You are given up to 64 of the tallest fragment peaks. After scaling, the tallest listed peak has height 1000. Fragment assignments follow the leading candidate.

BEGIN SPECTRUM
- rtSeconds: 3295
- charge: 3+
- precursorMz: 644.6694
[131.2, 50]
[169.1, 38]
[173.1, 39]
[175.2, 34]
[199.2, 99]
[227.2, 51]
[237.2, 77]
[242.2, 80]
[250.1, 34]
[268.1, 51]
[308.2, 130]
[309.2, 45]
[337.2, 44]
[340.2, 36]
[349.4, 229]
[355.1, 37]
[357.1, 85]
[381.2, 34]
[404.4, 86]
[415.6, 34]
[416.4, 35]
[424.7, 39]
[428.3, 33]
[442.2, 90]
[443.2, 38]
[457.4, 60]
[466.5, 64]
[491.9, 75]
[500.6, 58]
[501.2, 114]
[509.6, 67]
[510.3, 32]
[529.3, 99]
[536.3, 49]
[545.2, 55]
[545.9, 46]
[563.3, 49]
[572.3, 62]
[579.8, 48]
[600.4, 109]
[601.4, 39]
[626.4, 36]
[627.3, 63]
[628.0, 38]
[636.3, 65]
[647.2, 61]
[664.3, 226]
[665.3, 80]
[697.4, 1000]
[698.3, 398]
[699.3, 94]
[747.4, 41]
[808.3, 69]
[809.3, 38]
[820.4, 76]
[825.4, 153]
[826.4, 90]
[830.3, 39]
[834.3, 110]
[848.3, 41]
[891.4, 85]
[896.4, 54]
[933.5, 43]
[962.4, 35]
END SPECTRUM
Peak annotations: 175.2 -> y1 +R; 173.1 -> y3 2+ +VA; 442.2 -> y4 +P; 529.3 -> y5 +S; 600.4 -> y6 +A; 697.4 -> y7 +P; 349.4 -> y7 2+; 825.4 -> y8 +Q; 896.4 -> y9 +A; 237.2 -> b2 +VH; 308.2 -> b3 +A; 563.3 -> b6 +PSA; 664.3 -> b7 +T; 381.2 -> b8 2+ +P; 424.7 -> b9 2+ +S; 601.4 -> y6 iso1; 665.3 -> b7 iso1; 698.3 -> y7 iso1; 826.4 -> y8 iso1
Suggested sequence: VHAPSATPSTSAQPASPVAR
Est. probability: 99%
Modified residues: none; Molecular formula: C82H134N26O28; Calculated mass: 1930.9861 Da; Mass error: +0.1 ppm; Matched intensity: 54%; Backbone bonds with an ion: 14 of 19; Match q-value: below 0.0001; From protein: SH2 domain-containing protein 3C (Sh2d3c, Q9QZS8); Residues: 420-439; Observed mass: 1930.986 Da; Order not fixed by the main ion series: V1-H2, P4-A6, T10-S11, V18-A19

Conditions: Organism of origin: Mus musculus. Recorded for this sample: material: foetal testis; time: embryonic day 16.5; genotype: Spocd1 HA-tagged (Spocd1HA/+); treatment: benzonase; extract: anti-HA immunoprecipitation. Enzyme: trypsin. Note that the data were acquired on Orbitrap Fusion Lumos with HCD fragmentation. Fragments were measured at unit resolution, so match them within 0.5 m/z.